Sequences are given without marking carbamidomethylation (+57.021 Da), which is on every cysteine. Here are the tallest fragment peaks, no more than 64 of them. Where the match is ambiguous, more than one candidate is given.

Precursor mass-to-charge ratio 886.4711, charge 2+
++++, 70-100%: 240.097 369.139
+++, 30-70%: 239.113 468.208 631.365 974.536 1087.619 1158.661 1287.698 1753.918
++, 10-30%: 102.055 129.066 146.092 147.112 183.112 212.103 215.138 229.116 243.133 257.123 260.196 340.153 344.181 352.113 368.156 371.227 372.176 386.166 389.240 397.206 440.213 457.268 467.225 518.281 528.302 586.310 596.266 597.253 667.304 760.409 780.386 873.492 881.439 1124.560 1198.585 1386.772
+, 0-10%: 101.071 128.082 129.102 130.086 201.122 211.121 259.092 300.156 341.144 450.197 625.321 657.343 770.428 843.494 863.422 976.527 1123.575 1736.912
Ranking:
1. QQEVEAITLELEELK [0.99]
Modified residues: none | Chemical formula: C77H130N18O29 | Bond coverage: 13 of 14 | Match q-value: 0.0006 | Neutral mass: 1770.928 Da | Residues whose order the peaks leave open: none
Identified fragments: 101.071 a1, 102.055 imm(E), 129.102 y1-H2O, 130.086 y1-NH3, 147.112 y1, 201.122 int(EV-CO), 215.138 int(IT), 229.116 int(EV), 239.113 b2-H2O, 240.097 b2-NH3, 243.133 int(LE), 257.123 b2, 259.092 int(EE), 260.196 y2, 300.156 int(VEA), 344.181 int(TLE), 368.156 b3-H2O, 369.139 b3-NH3, 371.227 y3-H2O, 372.176 int(ELE), 386.166 b3, 389.240 y3, 457.268 int(ITLE), 467.225 b4-H2O, 468.208 b4-NH3, 518.281 y4, 596.266 b5-H2O, 597.253 b5-NH3, 631.365 y5, 667.304 b6-H2O, 760.409 y6, 780.386 b7-H2O, 873.492 y7, 881.439 b8-H2O, 974.536 y8, 1087.619 y9, 1158.661 y10, 1287.698 y11, 1386.772 y12

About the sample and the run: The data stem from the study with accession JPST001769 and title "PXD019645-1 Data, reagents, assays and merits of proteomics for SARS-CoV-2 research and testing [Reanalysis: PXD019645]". Digested with trypsin. The data come from Orbitrap Fusion Lumos.